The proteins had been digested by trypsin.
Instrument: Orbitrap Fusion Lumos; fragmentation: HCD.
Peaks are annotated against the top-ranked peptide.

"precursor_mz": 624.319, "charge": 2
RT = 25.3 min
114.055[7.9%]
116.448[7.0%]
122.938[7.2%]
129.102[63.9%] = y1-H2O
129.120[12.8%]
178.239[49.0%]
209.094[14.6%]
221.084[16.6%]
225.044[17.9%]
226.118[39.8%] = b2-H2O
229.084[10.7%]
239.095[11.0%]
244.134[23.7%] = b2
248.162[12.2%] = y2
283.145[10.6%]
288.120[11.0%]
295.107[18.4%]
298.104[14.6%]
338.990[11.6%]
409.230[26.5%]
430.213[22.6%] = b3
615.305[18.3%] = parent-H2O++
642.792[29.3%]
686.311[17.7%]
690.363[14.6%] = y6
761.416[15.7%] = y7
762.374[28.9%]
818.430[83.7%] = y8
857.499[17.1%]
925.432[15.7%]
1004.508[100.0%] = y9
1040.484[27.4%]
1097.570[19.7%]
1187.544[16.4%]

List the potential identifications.
DKWGALEEATK
How sure: 99%

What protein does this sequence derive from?
Uncharacterized protein (I4F81_004731, A0ACC3BW54, Pyropia yezoensis), residues 237 to 247.

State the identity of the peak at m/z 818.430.
The signal at m/z 818.430 corresponds to y8, namely the last 8 residues (GALEEATK), charge 1+.

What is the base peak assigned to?
That peak, m/z 1004.508, is y9: the last 9 residues (WGALEEATK), charge 1+.

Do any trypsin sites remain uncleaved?
1, after K2.